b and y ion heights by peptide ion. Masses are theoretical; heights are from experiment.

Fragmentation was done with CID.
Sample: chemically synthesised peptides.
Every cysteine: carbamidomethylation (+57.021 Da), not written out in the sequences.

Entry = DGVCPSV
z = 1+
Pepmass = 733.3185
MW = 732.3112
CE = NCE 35
Ion m/z                   relative abundance (%)    label
-----------------------------------------------------------------------------
272.124                   18                        b3
302.171                   90                        y3
432.155                   89                        b4
462.202                   100                       y4
529.208                   7                         b5
561.270                   3                         y5
616.240                   31                        b6
618.292                   2                         y6

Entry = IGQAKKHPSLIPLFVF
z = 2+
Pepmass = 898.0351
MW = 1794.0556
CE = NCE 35
Ion m/z                   relative abundance (%)    label
-----------------------------------------------------------------------------
299.171                   1                         b3
370.208                   2                         b4
412.223                   1                         y3
498.303                   2                         b5
587.359                   4                         b11²⁺
622.360                   25                        y5
626.398                   5                         b6
635.885                   3                         b12²⁺
692.427                   11                        b13²⁺
735.444                   4                         y6
748.953                   1                         y13²⁺
763.457                   3                         b7
765.961                   44                        b14²⁺
815.496                   100                       b15²⁺
841.493                   2                         y15²⁺
1032.613                  10                        y9
1060.626                  7                         b10
1169.672                  6                         y10
1173.710                  66                        b11
1297.767                  4                         y11
1383.847                  2                         b13

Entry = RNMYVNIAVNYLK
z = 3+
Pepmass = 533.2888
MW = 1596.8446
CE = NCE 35
Ion m/z                   relative abundance (%)    label
-----------------------------------------------------------------------------
201.600                   2                         b3²⁺
212.134                   2                         y3²⁺
260.197                   3                         y2
271.151                   1                         b2
283.131                   3                         b4²⁺
318.689                   3                         y5²⁺
332.665                   5                         b5²⁺
354.208                   9                         y6²⁺
389.687                   20                        b6²⁺
402.192                   5                         b3
410.750                   14                        y7²⁺
423.260                   8                         y3
446.229                   97                        b7²⁺
467.771                   13                        y8²⁺
481.747                   70                        b8²⁺
517.306                   9                         y9²⁺
537.303                   2                         y4
565.255                   11                        b4
588.303                   2                         b10²⁺
598.837                   1                         y10²⁺
636.372                   69                        y5
664.324                   15                        b5
669.835                   7                         b11²⁺
707.409                   100                       y6
726.377                   18                        b12²⁺
778.366                   37                        b6
820.493                   13                        y7
891.451                   10                        b7
934.536                   5                         y8
962.488                   3                         b8

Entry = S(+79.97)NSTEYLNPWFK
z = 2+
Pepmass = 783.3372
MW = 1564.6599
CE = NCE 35
Ion m/z                   relative abundance (%)    label
-----------------------------------------------------------------------------
282.049                   4                         b2
294.181                   6                         y2
369.081                   3                         b3
470.128                   2                         b4
480.261                   5                         y3
484.255                   3                         y7²⁺
577.313                   100                       y4
599.171                   8                         b5
642.817                   2                         y10²⁺
691.356                   69                        y5
699.838                   2                         y11²⁺
762.234                   7                         b6
804.440                   25                        y6
875.318                   9                         b7
967.504                   47                        y7
989.361                   16                        b8
1096.546                  14                        y8
1197.594                  10                        y9
1272.493                  2                         b10
1284.626                  3                         y10
1419.562                  6                         b11

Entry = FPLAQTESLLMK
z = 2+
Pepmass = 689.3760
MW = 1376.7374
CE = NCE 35
Ion m/z                   relative abundance (%)    label
-----------------------------------------------------------------------------
245.128                   11                        b2
278.153                   9                         y2
358.213                   9                         b3
391.237                   6                         y3
411.225                   2                         y7²⁺
429.250                   14                        b4
475.255                   2                         y8²⁺
504.321                   4                         y4
557.308                   11                        b5
567.315                   5                         y10²⁺
591.353                   14                        y5
615.842                   100                       y11²⁺
658.356                   6                         b6
720.396                   14                        y6
787.398                   6                         b7
821.444                   47                        y7
874.430                   4                         b8
949.502                   49                        y8
987.515                   7                         b9
1020.539                  66                        y9
1100.599                  13                        b10
1133.623                  44                        y10
1230.676                  3                         y11
1231.639                  9                         b11

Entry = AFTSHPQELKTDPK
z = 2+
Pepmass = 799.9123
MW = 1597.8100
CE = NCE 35
Ion m/z                   relative abundance (%)    label
-----------------------------------------------------------------------------
244.166                   18                        y2
460.240                   2                         y4
544.251                   10                        b5
588.335                   3                         y5
596.820                   3                         y10²⁺
640.336                   3                         y11²⁺
678.333                   18                        b12²⁺
690.859                   5                         y12²⁺
701.419                   3                         y6
764.394                   1                         y13²⁺
769.363                   2                         b7
830.462                   1                         y7
898.405                   4                         b8
1011.489                  5                         b9
1055.573                  37                        y9
1139.584                  5                         b10
1192.632                  2                         y10
1279.664                  1                         y11
1355.659                  100                       b12

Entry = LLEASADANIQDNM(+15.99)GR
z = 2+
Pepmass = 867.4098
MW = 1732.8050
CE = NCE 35
Ion m/z                   relative abundance (%)    label
-----------------------------------------------------------------------------
356.218                   4                         b3
379.176                   5                         y3
427.255                   13                        b4
493.219                   18                        y4
514.287                   7                         b5
575.251                   2                         y10²⁺
585.324                   5                         b6
608.246                   49                        y5
610.770                   2                         y11²⁺
654.286                   5                         y12²⁺
689.804                   7                         y13²⁺
700.351                   14                        b7
736.304                   78                        y6
754.326                   26                        y14²⁺
771.388                   20                        b8
810.868                   10                        y15²⁺
849.388                   100                       y7
885.431                   7                         b9
963.431                   51                        y8
998.515                   34                        b10
1034.468                  33                        y9
1126.574                  22                        b11
1149.495                  49                        y10
1220.532                  30                        y11
1241.601                  12                        b12
1307.564                  28                        y12
1355.644                  3                         b13
1378.602                  13                        y13
1502.679                  4                         b14
1507.644                  3                         y14
1559.701                  3                         b15

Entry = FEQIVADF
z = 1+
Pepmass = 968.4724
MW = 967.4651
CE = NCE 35
Ion m/z                   relative abundance (%)    label
-----------------------------------------------------------------------------
277.118                   2                         b2
405.177                   13                        b3
451.219                   1                         y4
518.261                   24                        b4
564.303                   3                         y5
617.329                   67                        b5
688.366                   70                        b6
692.361                   8                         y6
803.393                   100                       b7
821.404                   10                        y7

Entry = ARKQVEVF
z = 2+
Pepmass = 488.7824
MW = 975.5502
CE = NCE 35
Ion m/z                   relative abundance (%)    label
-----------------------------------------------------------------------------
166.086                   16                        y1
265.155                   17                        y2
356.709                   20                        b6²⁺
406.243                   100                       b7²⁺
583.367                   2                         b5
712.410                   32                        b6
811.478                   23                        b7

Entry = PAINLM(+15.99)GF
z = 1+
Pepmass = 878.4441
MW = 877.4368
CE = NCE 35
Ion m/z                   relative abundance (%)    label
-----------------------------------------------------------------------------
282.181                   9                         b3
370.143                   22                        y3
396.224                   54                        b4
483.227                   12                        y4
509.308                   100                       b5
597.270                   38                        y5
656.344                   88                        b6
710.354                   29                        y6
713.365                   61                        b7
781.391                   6                         y7

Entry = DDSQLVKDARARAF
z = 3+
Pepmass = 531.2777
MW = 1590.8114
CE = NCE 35
Ion m/z                   relative abundance (%)    label
-----------------------------------------------------------------------------
231.061                   1                         b2
237.123                   2                         y2
346.204                   100                       y6²⁺
403.717                   1                         y7²⁺
464.262                   2                         y4
467.764                   3                         y8²⁺
486.735                   2                         b9²⁺
517.299                   5                         y9²⁺
573.841                   9                         y10²⁺
637.870                   3                         y11²⁺
658.304                   1                         b6
681.386                   10                        y12²⁺
691.400                   1                         y6
786.399                   2                         b7
901.426                   21                        b8

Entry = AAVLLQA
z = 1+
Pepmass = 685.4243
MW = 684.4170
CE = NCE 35
Ion m/z                   relative abundance (%)    label
-----------------------------------------------------------------------------
218.114                   2                         y2
242.150                   7                         b3
331.198                   8                         y3
355.234                   30                        b4
444.282                   8                         y4
468.318                   98                        b5
543.350                   5                         y5
596.377                   100                       b6

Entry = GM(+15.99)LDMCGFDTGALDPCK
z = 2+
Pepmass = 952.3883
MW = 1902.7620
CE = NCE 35
Ion m/z                   relative abundance (%)    label
-----------------------------------------------------------------------------
307.143                   6                         y2
318.148                   2                         b3
404.196                   100                       y3
433.175                   8                         b4
488.724                   5                         y9²⁺
519.223                   40                        y4
564.216                   13                        b5
632.307                   18                        y5
670.784                   3                         y12²⁺
703.344                   12                        y6
724.246                   19                        b6
736.304                   4                         y13²⁺
760.366                   30                        y7
781.268                   8                         b7
793.818                   1                         y14²⁺
850.360                   25                        y15²⁺
861.413                   42                        y8
923.878                   5                         y16²⁺
928.336                   26                        b8
976.440                   51                        y9
1043.363                  24                        b9
1123.509                  19                        y10
1144.411                  13                        b10
1180.530                  72                        y11
1201.432                  5                         b11
1272.469                  14                        b12
1340.561                  56                        y12
1385.553                  32                        b13
1471.601                  23                        y13
1500.580                  96                        b14
1586.628                  17                        y14
1699.712                  5                         y15
1757.664                  5                         b16

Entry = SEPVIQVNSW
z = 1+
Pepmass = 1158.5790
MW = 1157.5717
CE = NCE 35
Ion m/z                   relative abundance (%)    label
-----------------------------------------------------------------------------
406.172                   1                         y3
413.203                   2                         b4
505.241                   3                         y4
526.287                   8                         b5
633.299                   23                        y5
654.346                   16                        b6
746.383                   16                        y6
753.414                   48                        b7
867.457                   17                        b8
942.504                   100                       y8
954.489                   53                        b9